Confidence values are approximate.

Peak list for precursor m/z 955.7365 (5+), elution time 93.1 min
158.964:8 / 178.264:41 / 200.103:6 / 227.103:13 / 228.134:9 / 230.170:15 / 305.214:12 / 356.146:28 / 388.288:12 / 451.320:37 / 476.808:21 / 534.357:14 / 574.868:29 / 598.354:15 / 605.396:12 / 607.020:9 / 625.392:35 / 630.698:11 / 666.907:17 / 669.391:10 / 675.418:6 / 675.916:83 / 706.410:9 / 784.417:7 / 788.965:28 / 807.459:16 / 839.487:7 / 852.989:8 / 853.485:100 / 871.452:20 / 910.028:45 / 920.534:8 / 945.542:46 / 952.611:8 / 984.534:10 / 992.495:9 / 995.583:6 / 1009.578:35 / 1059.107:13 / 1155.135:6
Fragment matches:
451.320 → y1 +K(+304.21)
598.354 → y2 +M(+15.99)
669.391 → y3 +A
784.417 → y4 +D
871.452 → y5 +S
984.534 → y6 +I
952.611 → b3 +(+304.21)-QSK(+304.21)
476.808 → b3 2+
574.868 → b5 2+ +PV
625.392 → b6 2+ +T
675.916 → b7 2+ +T
788.965 → b9 2+ +PE
853.485 → b10 2+ +E
910.028 → b11 2+ +I
945.542 → b12 2+ +A
1009.578 → b13 2+ +Q
1059.107 → b14 2+ +V
534.357 → y2-CH4SO
605.396 → y3-CH4SO
807.459 → y5-CH4SO
920.534 → y6-CH4SO
666.907 → b7-H2O 2+
200.103 → AQ internal
227.103 → PE internal
228.134 → QV internal
356.146 → PEE internal
305.214 → whole tag
Candidates:
#1 (+304.21)-QSK(+304.21)PVTTPEEIAQVATISANGDK(+304.21)DIGNIISDAM(+15.99)K(+304.21) (very likely)
Modified residues: a TMTpro tag on the N-terminus, a TMTpro tag on K3, a TMTpro tag on K23, oxidation on M33 and a TMTpro tag on K34 | Elemental formula: C182[13C]28H353N45[15N]8O68S | Calculated mass: 4773.6216 Da | Explained intensity: 82% | Bonds covered: 16 of 33 | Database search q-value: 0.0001 | Protein: 60 kDa heat shock protein, mitochondrial (Hspd1, P63038) | Location: 158-191 | Taxon: Mus musculus | Observed mass: 4773.646 Da

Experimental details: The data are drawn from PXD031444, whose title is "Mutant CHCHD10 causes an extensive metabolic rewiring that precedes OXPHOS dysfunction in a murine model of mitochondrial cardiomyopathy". Taxon: Mus musculus. Sample details: material: heart. The protease used was trypsin. Note that the data were acquired on Orbitrap Fusion Lumos with HCD fragmentation.